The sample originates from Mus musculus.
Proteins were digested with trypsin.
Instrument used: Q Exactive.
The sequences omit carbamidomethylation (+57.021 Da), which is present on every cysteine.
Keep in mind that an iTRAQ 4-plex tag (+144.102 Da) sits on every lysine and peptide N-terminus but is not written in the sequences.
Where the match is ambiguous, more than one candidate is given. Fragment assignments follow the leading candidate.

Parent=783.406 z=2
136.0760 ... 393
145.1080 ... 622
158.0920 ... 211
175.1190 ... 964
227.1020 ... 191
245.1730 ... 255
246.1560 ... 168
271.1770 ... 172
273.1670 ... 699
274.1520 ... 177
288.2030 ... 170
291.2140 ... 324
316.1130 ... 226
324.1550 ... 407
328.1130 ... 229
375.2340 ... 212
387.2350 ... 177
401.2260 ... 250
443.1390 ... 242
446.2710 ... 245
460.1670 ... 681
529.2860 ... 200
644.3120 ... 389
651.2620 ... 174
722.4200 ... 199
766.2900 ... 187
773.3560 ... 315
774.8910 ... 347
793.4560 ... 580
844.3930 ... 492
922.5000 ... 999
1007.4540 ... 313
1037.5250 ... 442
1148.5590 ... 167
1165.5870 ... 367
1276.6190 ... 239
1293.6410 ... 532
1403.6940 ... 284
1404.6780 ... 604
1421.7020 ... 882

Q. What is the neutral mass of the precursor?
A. Neutral mass = 2 × (m/z − 1.00728) = 1564.797 Da.

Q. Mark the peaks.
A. 175.1190 (y1 +R) | 288.2030 (y2 +L) | 375.2340 (y3 +S) | 446.2710 (y4 +A) | 722.4200 (y6 +YL) | 793.4560 (y7 +A) | 922.5000 (y8 +E) | 1037.5250 (y9 +D) | 1165.5870 (y10 +Q) | 1293.6410 (y11 +Q) | 273.1670 (b1 +Q) | 401.2260 (b2 +Q) | 529.2860 (b3 +Q) | 644.3120 (b4 +D) | 773.3560 (b5 +E) | 844.3930 (b6 +A) | 1007.4540 (b7 +Y) | 158.0920 (y1-17) | 271.1770 (y2-17) | 1148.5590 (y10-17) | 1276.6190 (y11-17) | 245.1730 (a1) | 774.8910 (parent-17^2) | 316.1130 (internal DEA) | 136.0760 (imm. Y) | 145.1080 (intact tag)

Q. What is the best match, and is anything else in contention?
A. QQQDEAYLASLR
Confidence: high, 99%